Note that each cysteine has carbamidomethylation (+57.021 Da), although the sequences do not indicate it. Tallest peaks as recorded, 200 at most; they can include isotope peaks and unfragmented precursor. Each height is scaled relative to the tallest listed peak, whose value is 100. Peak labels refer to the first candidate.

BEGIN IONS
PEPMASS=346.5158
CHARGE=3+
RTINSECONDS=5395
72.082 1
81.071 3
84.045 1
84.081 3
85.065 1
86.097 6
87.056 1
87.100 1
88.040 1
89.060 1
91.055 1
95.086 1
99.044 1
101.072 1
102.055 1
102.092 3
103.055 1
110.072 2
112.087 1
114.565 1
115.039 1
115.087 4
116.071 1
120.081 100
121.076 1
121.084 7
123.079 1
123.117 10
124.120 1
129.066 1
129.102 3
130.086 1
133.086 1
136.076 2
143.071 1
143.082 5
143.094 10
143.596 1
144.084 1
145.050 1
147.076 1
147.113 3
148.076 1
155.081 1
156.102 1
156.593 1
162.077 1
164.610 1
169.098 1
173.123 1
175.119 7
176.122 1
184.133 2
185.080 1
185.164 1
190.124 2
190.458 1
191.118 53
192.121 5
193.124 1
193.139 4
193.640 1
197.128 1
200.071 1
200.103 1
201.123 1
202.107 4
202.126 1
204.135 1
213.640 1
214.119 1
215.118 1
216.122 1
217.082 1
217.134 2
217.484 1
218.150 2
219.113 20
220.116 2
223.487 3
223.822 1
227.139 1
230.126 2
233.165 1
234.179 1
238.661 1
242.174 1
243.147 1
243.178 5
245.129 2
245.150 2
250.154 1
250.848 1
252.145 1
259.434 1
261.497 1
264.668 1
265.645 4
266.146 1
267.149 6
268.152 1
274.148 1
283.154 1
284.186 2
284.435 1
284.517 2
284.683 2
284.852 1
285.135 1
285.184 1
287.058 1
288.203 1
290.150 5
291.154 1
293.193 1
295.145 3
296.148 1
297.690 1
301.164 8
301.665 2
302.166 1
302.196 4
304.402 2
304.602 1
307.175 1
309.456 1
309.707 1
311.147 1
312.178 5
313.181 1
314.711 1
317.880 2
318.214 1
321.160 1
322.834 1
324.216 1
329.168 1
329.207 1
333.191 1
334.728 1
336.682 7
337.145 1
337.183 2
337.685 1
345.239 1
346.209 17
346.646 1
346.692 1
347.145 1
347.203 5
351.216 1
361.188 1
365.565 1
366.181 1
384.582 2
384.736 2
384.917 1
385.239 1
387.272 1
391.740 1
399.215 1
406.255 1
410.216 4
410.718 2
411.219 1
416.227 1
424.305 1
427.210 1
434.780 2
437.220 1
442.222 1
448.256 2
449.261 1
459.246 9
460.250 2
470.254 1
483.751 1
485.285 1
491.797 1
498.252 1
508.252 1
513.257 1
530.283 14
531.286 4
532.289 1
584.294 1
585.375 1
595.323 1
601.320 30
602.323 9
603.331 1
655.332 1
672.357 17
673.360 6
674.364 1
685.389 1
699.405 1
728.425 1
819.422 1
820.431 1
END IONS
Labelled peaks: 175.119 (y1), 312.178 (y2), 156.593 (y2²⁺), 459.246 (y3), 230.126 (y3²⁺), 530.283 (y4), 265.645 (y4²⁺), 601.320 (y5), 301.164 (y5²⁺), 672.357 (y6), 336.682 (y6²⁺), 819.422 (y7), 410.216 (y7²⁺), 483.751 (y8²⁺), 322.834 (y8³⁺), 219.113 (b2), 366.181 (b3), 437.220 (b4), 508.252 (b5), 442.222 (y3-NH3), 513.257 (y4-NH3), 584.294 (y5-NH3), 655.332 (y6-NH3), 191.118 (a2), 115.087 (internal AA-CO), 143.082 (internal AA), 214.119 (internal AAA), 267.149 (internal FF-CO), 285.135 (internal FH), 290.150 (internal FAA), 295.145 (internal FF), 361.188 (internal FAAA), 427.210 (internal AAFH), 110.072 (imm H), 112.087 (imm R-NH3), 120.081 (imm F), 121.084 (imm F isotope), 144.084 (internal AA isotope), 176.122 (y1 isotope), 192.121 (a2 isotope), 193.124 (a2 2nd isotope), 220.116 (b2 isotope), 266.146 (y4²⁺ isotope), 268.152 (internal FF-CO isotope), 291.154 (internal FAA isotope), 296.148 (internal FF isotope), 301.665 (y5²⁺ isotope), 302.166 (y5²⁺ 2nd isotope), 313.181 (y2 isotope), 337.183 (y6²⁺ isotope), 337.685 (y6²⁺ 2nd isotope), 410.718 (y7²⁺ isotope), 411.219 (y7²⁺ 2nd isotope), 460.250 (y3 isotope), 531.286 (y4 isotope), 532.289 (y4 2nd isotope), 602.323 (y5 isotope), 603.331 (y5 2nd isotope), 673.360 (y6 isotope), 674.364 (y6 2nd isotope), 820.431 (y7 isotope)
Putative peptide: AFFAAAFHR - 99%
Protein's organism: Homo sapiens | Order not shown by the fragments: none

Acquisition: The biological source of the sample is Homo sapiens. Experimental condition: material: glioblastoma cell line cells. Fragmentation was done with HCD.